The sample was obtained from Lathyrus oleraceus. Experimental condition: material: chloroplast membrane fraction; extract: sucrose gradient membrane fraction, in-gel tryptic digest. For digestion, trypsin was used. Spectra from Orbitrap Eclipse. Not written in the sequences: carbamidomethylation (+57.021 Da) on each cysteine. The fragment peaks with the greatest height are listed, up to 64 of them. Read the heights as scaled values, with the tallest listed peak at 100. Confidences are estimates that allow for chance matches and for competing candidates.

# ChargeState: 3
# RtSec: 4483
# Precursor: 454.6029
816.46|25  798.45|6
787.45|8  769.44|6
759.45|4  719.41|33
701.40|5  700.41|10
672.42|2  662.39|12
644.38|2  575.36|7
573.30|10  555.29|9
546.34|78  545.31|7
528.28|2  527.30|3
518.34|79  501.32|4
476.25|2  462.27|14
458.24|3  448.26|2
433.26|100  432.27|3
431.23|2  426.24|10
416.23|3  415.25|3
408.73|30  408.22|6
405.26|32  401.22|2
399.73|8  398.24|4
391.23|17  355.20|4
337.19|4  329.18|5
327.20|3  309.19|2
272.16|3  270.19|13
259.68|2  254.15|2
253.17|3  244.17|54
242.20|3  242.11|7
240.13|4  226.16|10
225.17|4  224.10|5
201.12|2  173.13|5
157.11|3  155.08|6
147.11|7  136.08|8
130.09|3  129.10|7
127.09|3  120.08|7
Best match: RLYIPGSLAFPK
How sure: 99%
Alternatives: none close
Formula: C66H104N16O15
Calculated mass: 1360.7867 Da
Precursor error: +0.1 ppm
Explained intensity: 91%
Protein match: peptidylprolyl isomerase (KIW84_075613, A0A9D4VVT5)
Position in protein: 187-198
Organism: Pisum sativum
Precursor neutral mass: 1360.787 Da
Order taken from the database: R1-L2
Labelled peaks:
147.11  y1
244.17  y2
391.23  y3
462.27  y4
575.36  y5
662.39  y6
719.41  y7
816.46  y8
408.73  y8++
270.19  b2
433.26  b3
546.34  b4
700.41  b6
787.45  b7
129.10  y1-H2O
130.09  y1-NH3
226.16  y2-H2O
644.38  y6-H2O
701.40  y7-H2O
798.45  y8-H2O
399.73  y8-H2O++
253.17  b2-NH3
127.09  b2-NH3++
415.25  b3-H2O
416.23  b3-NH3
769.44  b7-H2O
242.20  a2
405.26  a3
518.34  a4
672.42  a6
759.45  a7
155.08  PG internal
173.13  SL-CO internal
201.12  SL internal
224.10  PGS-H2O internal
242.11  PGS internal
254.15  SLA-H2O internal
272.16  SLA internal
329.18  GSLA internal
355.20  IPGS internal
426.24  PGSLA internal
431.23  YIPG internal
573.30  PGSLAF internal
120.08  immonium F
136.08  immonium Y